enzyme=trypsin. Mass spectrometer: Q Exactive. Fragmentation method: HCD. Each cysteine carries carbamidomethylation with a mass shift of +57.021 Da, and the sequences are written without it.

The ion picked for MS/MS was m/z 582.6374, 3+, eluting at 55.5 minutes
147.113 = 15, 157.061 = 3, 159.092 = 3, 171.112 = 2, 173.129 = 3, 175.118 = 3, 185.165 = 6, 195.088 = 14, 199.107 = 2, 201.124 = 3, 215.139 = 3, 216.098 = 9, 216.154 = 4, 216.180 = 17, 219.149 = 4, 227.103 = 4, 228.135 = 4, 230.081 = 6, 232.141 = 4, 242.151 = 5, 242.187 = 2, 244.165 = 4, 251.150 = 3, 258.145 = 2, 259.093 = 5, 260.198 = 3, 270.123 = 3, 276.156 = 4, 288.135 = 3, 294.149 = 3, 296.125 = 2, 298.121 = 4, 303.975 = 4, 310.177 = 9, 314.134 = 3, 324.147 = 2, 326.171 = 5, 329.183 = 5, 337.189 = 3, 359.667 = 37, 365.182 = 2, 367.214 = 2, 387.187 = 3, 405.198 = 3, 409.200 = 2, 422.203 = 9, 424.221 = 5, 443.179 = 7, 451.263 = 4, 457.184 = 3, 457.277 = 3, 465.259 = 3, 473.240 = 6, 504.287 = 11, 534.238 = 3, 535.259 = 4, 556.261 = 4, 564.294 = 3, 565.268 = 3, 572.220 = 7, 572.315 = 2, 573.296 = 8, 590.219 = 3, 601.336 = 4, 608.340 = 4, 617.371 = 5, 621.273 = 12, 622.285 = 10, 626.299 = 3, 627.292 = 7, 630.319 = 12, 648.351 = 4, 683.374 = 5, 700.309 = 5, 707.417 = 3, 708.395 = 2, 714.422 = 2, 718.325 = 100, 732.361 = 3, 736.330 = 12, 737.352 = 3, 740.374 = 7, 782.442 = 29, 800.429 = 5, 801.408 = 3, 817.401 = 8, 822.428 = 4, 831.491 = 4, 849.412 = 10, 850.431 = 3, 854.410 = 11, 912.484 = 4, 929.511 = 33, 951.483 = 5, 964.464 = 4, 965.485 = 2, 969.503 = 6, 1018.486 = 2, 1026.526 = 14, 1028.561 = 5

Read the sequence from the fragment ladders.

The 3+ precursor ion, m/z 582.6374, has neutral mass 1744.890 Da.

y ions, from the C-terminus, starting at water plus a proton (19.018):
y1 147.113: +128.095 = K
y2 276.156: +129.043 = E
y3 405.198: +129.042 = E
y4 534.238: +129.040 = E
y5 621.273: +87.035 = S
y6 718.325: +97.052 = P
y7 817.401: +99.076 = V
y8 964.464: +147.063 = F
The last y ion falls 781.43 short of MH+, which corresponds to an unresolved gap

From a start of one proton (1.007), the b ions read from the N-terminal end:
b2 216.098: +215.091 = tentatively N + T, or Q + S, order unknown
b3 329.183: +113.085 = L/I
b4 457.277: +128.094 = K
b6 683.374: +226.097 = tentatively E + P, order unknown
b7 782.442: +99.068 = V
b8 929.511: +147.069 = F

Result: <gap 215.091>LK<gap 226.097>VFVPSEEEK, incomplete where a mass is shown. Each L may be isoleucine.

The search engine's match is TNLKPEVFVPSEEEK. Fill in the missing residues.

The gap of 215.091 is TN, calculated 215.091.
The gap of 226.097 is PE, calculated 226.095.
The peptide's calculated mass is 1744.888 Da.

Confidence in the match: very high
Annotation: 147.113 (y(1)); 199.107 (int(PE-28)); 216.098 (b(2)); 227.103 (int(PE)); 228.135 (int(NL)); 242.187 (int(LK)); 258.145 (y(2)-18); 259.093 (int(EE)); 276.156 (y(2)); 296.125 (int(PSE-18)); 314.134 (int(PSE)); 326.171 (int(PEV)); 329.183 (b(3)); 359.667 (y(6)^2); 387.187 (y(3)-18); 405.198 (y(3)); 409.200 (y(7)^2); 443.179 (int(PSEE)); 457.277 (b(4)); 465.259 (b(8)^2); 473.240 (int(PEVF)); 534.238 (y(4)); 572.220 (int(PSEEE)); 621.273 (y(5)); 683.374 (b(6)); 700.309 (y(6)-18); 718.325 (y(6)); 782.442 (b(7)); 817.401 (y(7)); 912.484 (b(8)-17); 929.511 (b(8)); 964.464 (y(8))
Likely interfering peptide: HGFDVALNYK [z=2] - 195.088 (b(2)); 310.177 (y(2)); 424.221 (y(3)); 457.184 (b(4)); 608.340 (y(5)); 627.292 (b(6)); 740.374 (b(7)); 969.503 (y(8)); 1026.526 (y(9))